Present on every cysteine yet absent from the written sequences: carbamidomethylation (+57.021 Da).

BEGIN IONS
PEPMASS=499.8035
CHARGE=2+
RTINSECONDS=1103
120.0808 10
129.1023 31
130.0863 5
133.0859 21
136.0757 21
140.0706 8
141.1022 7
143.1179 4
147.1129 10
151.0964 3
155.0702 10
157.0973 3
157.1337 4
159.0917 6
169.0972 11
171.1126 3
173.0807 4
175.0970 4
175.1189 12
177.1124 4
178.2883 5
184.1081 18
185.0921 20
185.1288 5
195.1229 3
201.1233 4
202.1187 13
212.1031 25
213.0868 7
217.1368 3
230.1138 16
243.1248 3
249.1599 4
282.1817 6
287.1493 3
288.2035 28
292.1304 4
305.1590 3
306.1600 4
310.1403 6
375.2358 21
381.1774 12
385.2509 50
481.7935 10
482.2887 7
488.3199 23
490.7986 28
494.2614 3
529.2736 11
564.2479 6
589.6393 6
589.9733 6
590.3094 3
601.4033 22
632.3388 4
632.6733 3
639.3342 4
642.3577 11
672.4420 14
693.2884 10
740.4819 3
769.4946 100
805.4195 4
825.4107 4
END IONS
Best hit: QTPALISLR
Confidence: 99%
Mods: none
Formula: C44H79N13O13
Calculated mass: 997.5920 Da
Mass error: +0.4 ppm
Explained intensity: 57%
Bond coverage: 7 of 8
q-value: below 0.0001
Source protein: Aldo-keto reductase family 1, member C-like (Akr1cl, Q3UXL1)
Residues: 249-257
Organism: Mus musculus
Precursor neutral mass: 997.592 Da
Fragment assignments:
175.1189  y1+
288.2035  y2+
375.2358  y3+
488.3199  y4+
601.4033  y5+
672.4420  y6+
769.4946  y7+
385.2509  y7++
230.1138  b2+
212.1031  b2-H2O+
213.0868  b2-NH3+
310.1403  b3-NH3+
381.1774  b4-NH3+
494.2614  b5-NH3+
202.1187  a2+
490.7986  parent-H2O++
141.1022  int. PA-CO
157.1337  int. AL-CO
169.0972  int. PA
185.1288  int. AL
201.1233  int. IS
282.1817  int. PAL

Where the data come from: The sample analysed here came from Mus musculus. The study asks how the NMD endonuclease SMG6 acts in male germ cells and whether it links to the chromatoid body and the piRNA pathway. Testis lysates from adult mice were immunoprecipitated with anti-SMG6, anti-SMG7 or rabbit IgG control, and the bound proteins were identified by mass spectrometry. The sample: material: chromatoid body from testis; genotype: Smg6 germ-cell conditional knockout (Ngn3-Cre); extract: DDX4 immunoprecipitation (chromatoid body isolation). For digestion, trypsin was used. Instrument: LTQ Orbitrap Elite (fragmentation by HCD).